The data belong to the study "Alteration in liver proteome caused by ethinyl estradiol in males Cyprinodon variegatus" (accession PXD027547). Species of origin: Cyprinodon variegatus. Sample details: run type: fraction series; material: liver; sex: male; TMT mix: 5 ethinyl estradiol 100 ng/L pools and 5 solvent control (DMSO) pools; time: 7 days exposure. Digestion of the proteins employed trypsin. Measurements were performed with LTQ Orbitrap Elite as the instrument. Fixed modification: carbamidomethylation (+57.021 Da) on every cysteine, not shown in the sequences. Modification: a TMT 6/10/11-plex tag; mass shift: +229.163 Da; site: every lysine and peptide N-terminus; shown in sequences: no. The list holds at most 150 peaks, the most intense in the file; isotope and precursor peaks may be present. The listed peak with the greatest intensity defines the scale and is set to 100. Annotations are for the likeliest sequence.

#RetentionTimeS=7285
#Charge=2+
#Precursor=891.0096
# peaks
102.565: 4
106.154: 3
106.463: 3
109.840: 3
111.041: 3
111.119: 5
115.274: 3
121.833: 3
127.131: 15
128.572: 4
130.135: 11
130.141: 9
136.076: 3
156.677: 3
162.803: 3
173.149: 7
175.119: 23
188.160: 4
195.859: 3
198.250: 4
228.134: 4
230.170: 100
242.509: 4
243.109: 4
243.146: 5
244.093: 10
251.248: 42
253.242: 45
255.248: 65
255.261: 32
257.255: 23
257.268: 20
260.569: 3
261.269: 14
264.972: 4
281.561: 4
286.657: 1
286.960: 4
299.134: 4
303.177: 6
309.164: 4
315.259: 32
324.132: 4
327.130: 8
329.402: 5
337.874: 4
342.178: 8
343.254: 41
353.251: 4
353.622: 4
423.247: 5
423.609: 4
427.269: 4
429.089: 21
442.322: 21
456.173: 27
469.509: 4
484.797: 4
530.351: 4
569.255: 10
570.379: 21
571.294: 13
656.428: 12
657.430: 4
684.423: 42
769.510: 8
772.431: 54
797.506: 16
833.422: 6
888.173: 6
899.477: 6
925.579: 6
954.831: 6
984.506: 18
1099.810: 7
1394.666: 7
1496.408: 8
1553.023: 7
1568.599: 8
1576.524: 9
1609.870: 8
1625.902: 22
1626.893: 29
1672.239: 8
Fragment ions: 127.13 reporter, 130.14 reporter, 130.14 reporter, 175.12 y1, 230.17 cleaved tag, 303.18 y2, 315.26 a1, 327.13 int(PDN), 342.18 int(VQN), 343.25 b1, 442.32 b2, 456.17 int(PDNE), 569.26 int(PDNEL), 570.38 b3, 656.43 a4, 657.43 a4 iso1, 684.42 b4, 769.51 a5, 772.43 y6, 797.51 b5, 984.51 y8
Plausible peptides:
* IVQNLPDNELIQR (99%)
Modifications: only the fixed ones
Formula: C75[13C]4H134N21[15N]O24
Monoisotopic mass: 1780.0046 Da
Mass error: +0.0 ppm
Cleavages seen: 8 of 12
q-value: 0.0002